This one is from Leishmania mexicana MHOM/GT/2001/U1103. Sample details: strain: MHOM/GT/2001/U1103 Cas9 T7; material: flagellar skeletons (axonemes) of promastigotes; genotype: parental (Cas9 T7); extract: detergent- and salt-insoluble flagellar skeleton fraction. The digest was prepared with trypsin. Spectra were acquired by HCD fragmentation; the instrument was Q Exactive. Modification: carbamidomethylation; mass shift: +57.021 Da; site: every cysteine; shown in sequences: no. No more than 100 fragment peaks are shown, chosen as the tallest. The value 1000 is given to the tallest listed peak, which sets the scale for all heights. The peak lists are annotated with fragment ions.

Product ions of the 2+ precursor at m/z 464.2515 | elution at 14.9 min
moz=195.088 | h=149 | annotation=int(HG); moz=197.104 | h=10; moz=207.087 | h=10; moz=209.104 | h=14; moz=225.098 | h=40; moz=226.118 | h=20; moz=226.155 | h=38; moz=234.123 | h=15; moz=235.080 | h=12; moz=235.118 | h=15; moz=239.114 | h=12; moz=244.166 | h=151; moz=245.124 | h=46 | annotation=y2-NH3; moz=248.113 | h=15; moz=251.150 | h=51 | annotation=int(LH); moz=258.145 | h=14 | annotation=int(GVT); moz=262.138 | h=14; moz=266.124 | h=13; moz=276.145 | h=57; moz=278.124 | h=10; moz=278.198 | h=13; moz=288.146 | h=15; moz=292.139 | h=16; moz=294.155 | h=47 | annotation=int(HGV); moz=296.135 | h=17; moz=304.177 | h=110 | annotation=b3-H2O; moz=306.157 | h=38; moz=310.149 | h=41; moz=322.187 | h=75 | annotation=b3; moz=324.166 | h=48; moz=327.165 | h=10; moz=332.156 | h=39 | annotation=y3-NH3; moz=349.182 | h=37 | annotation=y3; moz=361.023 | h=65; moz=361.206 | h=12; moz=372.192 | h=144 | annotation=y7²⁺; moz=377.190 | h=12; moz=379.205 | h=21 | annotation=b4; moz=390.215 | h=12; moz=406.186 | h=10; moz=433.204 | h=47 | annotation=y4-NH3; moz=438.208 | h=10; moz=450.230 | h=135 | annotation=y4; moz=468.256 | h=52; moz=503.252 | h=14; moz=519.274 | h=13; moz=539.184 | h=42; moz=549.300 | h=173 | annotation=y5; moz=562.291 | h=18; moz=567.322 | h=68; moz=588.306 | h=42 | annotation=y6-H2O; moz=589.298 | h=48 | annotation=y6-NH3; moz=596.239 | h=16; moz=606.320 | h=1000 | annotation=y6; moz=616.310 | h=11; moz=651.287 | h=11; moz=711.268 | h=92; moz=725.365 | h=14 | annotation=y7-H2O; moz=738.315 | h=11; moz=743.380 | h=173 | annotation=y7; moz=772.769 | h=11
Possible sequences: {"ALHGVTSSR": "probable, 90%"}
Mods: none; Formula: C38H66N14O13; Explained intensity: 68%; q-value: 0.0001; Protein match: Uncharacterized protein (LMXM_11_0890, E9ANN3); Neutral mass: 926.488 Da